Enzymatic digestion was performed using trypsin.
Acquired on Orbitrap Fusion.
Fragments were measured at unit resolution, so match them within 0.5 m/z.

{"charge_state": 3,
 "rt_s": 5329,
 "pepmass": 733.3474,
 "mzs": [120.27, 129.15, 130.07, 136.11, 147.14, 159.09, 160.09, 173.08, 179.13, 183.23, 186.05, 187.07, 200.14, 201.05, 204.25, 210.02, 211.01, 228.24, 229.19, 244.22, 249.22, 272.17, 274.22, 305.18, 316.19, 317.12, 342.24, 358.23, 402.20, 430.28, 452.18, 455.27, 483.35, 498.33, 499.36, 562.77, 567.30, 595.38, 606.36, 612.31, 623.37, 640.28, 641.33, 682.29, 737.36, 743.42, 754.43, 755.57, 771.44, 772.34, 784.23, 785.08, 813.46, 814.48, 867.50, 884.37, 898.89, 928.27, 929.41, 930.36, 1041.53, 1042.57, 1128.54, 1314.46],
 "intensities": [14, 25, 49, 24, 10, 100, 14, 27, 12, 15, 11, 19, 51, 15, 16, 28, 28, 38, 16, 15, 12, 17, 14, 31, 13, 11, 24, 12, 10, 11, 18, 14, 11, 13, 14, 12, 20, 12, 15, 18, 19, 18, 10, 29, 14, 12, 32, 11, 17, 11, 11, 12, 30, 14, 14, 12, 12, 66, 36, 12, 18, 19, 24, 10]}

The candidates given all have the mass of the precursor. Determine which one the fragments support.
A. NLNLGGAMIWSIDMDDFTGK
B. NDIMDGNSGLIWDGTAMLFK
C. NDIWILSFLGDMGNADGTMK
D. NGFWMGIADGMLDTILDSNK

A
Totals of matched b and y ions: 18 for A, 5 for B, 4 for C and 2 for D.

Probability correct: 99%
Interpreted peaks:
147.14 y1
204.25 y2
305.18 y3
452.18 y4
567.30 y5
682.29 y6
813.46 y7
928.27 y8
1041.53 y9
1128.54 y10
1314.46 y11
1042.57 y19++
228.24 b2
342.24 b3
455.27 b4
640.28 b7
771.44 b8
884.37 b9
129.15 y1-H2O
130.07 y1-NH3
623.37 b7-NH3
754.43 b8-NH3
867.50 b9-NH3
200.14 a2
743.42 a8
159.09 immonium W
755.57 b8-NH3 13C
814.48 y7 13C
929.41 y8 13C